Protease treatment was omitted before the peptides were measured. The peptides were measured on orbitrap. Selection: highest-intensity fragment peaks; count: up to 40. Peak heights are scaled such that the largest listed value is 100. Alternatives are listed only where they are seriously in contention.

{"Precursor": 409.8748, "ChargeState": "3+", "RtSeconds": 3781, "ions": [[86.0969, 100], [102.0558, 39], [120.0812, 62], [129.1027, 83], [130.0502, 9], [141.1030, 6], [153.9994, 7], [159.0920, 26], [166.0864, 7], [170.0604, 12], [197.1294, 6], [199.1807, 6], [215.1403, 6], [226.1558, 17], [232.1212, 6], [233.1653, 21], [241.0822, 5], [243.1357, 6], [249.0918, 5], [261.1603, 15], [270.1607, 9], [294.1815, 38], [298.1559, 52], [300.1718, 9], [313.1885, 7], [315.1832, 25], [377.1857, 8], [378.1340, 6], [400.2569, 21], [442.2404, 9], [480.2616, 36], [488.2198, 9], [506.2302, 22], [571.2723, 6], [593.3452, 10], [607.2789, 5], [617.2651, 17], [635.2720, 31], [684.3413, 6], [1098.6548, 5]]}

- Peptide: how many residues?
  A total of 9 residues.

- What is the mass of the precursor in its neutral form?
  1226.603 Da, where the mass equals 3 times (m/z − 1.00728).

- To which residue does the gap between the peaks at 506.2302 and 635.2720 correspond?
  The gap is 129.0418, which matches glutamate (E), residue mass 129.0426.

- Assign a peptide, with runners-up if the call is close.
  {"KTM[Oxidation]EEIWKF": "secure"}

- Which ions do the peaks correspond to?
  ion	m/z
immonium L/I	86.0969
immonium F	120.0812
immonium E	102.0558
y2	294.1815
y3	480.2616
b5	635.2720
immonium W	159.0920
int. WK	315.1832
b4	506.2302
b5-H2O	617.2651
y4	593.3452
b4-H2O	488.2198
int. IW	300.1718
b3	377.1857
y1	166.0864
b3-CH4SO	313.1885
int. EI-CO	215.1403
b5-CH4SO	571.2723
int. TM[Oxidation]E	378.1340
y3-NH3++	232.1212
int. EI	243.1357
int. TM[Oxidation]	249.0918
a5	607.2789

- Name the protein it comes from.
  SH3 domain and tetratricopeptide repeat-containing protein 2 (SH3TC2, Q8TF17), residues 114 to 122.

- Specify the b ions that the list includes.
  b3, b4 and b5.

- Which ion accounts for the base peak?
  Assignment for m/z 86.0969: immonium L/I, i.e. the immonium ion of leucine or isoleucine.